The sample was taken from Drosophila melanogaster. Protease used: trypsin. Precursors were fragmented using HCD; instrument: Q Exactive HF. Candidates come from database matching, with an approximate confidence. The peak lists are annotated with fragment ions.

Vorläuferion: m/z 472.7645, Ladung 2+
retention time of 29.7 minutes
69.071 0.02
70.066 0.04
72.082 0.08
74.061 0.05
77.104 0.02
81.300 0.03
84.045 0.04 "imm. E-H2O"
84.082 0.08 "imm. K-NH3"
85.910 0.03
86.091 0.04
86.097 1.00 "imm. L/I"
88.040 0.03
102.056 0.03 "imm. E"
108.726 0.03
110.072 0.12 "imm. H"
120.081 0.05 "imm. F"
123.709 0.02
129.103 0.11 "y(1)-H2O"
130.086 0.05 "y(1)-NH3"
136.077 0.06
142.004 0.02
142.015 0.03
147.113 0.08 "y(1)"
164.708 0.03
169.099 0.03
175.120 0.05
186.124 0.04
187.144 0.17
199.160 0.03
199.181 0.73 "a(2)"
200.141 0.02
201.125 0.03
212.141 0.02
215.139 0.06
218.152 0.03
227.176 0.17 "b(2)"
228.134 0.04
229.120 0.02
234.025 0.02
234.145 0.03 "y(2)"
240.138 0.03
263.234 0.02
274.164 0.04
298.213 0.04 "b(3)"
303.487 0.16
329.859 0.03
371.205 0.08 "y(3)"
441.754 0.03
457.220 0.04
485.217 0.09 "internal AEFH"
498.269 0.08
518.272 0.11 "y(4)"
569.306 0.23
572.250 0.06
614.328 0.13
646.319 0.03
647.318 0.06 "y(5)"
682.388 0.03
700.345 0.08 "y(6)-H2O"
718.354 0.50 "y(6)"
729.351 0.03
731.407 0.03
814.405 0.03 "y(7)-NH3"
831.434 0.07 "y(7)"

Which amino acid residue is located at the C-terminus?
It is lysine (K).

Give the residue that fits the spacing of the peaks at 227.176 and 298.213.
Between the peaks lies a gap of 71.037, matching alanine (A), for which the residue mass is 71.037.

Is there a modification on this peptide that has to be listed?
The answer is no.

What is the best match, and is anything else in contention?
LIAEFHSK - almost certain, 99%